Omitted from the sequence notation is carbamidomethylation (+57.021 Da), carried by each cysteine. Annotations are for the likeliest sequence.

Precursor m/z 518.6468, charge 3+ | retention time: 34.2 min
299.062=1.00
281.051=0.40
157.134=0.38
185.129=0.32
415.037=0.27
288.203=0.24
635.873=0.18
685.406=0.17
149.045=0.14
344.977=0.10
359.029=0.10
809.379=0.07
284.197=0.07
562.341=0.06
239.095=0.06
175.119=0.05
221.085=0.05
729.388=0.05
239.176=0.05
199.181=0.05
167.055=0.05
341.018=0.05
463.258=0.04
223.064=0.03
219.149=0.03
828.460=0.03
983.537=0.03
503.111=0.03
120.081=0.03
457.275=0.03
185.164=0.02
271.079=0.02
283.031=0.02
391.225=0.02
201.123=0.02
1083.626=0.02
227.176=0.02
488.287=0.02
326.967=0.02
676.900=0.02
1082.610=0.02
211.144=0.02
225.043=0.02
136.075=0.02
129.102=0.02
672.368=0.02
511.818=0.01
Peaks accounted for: 175.119 y1 +R, 288.203 y2 +I, 488.287 y4 +AE, 391.225 y6^2 +HR, 511.818 y8^2 +LK, 562.341 y9^2 +T, 635.873 y10^2 +F, 685.406 y11^2 +V, 457.275 y11^3, 185.129 b2 +AL, 284.197 b3 +V, 676.900 y11-17^2, 157.134 a2, 120.081 F immonium
Proposed sequence: ALVFTLKHRAEIR
P(correct): 0.99
Molecular formula: C71H120N22O17; Theoretical neutral mass: 1552.9202 Da; Error: -1.0 ppm; Intensity explained: 36%; Bonds covered: 8 of 12; Source protein: Transcription elongation factor A N-terminal and central domain-containing protein 2 (TCEANC2, Q96MN5); Residues: 177-189; Species: Homo sapiens; Observed mass: 1552.919 Da; Stretches of unproven order: A1-L2, L6-K7, H8-R9, A10-E11

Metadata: The sample was prepared from Homo sapiens. Protease for the digest: trypsin. Peptides were fragmented with HCD.